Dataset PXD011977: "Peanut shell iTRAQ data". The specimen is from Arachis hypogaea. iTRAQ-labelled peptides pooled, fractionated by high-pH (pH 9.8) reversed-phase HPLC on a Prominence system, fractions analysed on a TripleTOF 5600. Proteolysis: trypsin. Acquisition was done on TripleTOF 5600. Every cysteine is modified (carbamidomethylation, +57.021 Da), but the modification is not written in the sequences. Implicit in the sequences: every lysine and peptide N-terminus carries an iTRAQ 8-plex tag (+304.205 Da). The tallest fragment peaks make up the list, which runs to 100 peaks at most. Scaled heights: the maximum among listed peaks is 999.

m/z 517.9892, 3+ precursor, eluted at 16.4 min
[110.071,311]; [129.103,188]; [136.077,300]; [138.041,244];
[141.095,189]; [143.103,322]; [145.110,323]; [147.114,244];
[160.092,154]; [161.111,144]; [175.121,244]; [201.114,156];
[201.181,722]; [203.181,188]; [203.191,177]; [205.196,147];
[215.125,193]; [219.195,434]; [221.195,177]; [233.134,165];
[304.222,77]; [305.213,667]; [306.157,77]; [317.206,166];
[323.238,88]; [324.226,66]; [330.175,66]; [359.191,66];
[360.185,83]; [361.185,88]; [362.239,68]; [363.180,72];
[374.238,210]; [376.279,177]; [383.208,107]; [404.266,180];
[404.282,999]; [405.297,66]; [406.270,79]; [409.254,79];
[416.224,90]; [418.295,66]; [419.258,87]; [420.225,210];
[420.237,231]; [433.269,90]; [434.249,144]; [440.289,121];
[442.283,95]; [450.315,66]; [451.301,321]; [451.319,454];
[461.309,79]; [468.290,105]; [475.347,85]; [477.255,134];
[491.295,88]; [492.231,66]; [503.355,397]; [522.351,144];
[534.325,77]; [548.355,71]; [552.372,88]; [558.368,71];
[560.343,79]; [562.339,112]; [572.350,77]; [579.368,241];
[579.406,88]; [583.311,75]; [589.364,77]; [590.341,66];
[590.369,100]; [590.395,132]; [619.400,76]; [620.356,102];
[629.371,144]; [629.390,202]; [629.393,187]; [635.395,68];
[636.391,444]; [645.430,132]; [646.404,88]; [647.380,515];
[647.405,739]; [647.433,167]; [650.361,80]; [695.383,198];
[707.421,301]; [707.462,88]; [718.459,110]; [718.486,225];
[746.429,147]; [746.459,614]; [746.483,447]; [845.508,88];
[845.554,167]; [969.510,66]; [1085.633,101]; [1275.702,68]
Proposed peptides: {"VVSGVVAGGAK": "almost certain, 99%"}
Modified residues: only the fixed ones | Molecular formula: C55[13C]14H122N18[15N]2O19 | Calculated monoisotopic mass: 1550.9606 Da | Mass error: -9.5 ppm | Bonds covered: 9 of 10 | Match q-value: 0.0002 | Residues whose order the peaks leave open: S3-G4
Peaks accounted for:
y1 451.319
y2 522.351
y3 579.368
y4 636.391
b1 404.282
b2 503.355
b4 647.405
b5 746.483
b6 845.554
b4-H2O 629.393
a1 376.279
a2 475.347
whole tag 305.213